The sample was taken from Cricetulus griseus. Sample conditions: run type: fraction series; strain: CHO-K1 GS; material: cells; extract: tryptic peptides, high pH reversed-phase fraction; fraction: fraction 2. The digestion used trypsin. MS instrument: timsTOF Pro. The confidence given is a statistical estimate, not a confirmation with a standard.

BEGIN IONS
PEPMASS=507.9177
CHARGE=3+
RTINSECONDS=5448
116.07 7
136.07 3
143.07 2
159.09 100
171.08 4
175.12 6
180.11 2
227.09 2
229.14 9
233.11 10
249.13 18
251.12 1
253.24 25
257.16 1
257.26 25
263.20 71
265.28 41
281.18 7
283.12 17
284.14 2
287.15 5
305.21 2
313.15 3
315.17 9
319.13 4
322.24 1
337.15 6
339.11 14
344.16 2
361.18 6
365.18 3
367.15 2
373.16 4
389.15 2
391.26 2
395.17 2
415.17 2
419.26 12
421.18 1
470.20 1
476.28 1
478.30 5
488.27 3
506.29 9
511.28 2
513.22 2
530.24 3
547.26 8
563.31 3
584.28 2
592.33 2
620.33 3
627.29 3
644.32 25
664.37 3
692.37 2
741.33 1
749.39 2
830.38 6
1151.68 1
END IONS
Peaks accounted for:
y1	175.12
y3	361.18
y4	547.26
y5	644.32
y7	830.38
b1	419.26
b2	506.29
b3	692.37
b4	749.39
y3-NH3	344.16
y4-NH3	530.24
y5-NH3	627.29
b2-H2O	488.27
a1	391.26
a2	478.30
a3	664.37
int WGEP	470.20
imm W	159.09
whole tag	305.21
Candidate peptides:
* [+304.2071]-NSWGEPWGER (99%)
Chemical formula: C62[13C]7H97N17[15N]2O20 | Monoisotopic mass: 1520.7333 Da | Error: -1.3 ppm | Matched intensity: 39% | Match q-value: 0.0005 | Source protein: Cathepsin Z (ctsz, Q9EPP7) | Position in protein: 264-273 | Species: Cricetulus griseus | Order not fixed by the main ion series: G8-E9